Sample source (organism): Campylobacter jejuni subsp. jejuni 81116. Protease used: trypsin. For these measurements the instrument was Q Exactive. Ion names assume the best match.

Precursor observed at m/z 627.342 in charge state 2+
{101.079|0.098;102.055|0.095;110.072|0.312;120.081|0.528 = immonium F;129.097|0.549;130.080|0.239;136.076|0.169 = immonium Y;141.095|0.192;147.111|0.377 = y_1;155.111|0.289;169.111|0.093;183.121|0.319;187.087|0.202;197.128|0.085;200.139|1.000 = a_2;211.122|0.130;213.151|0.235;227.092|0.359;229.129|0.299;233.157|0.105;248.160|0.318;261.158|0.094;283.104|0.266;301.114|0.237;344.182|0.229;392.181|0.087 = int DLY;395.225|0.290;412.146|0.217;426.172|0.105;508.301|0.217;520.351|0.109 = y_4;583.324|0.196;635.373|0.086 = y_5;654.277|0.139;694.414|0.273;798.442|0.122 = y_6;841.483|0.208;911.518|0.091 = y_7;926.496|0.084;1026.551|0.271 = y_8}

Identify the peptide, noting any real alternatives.
NIDLYDFLLK
Match probability: 99%
Lower-ranked matches: -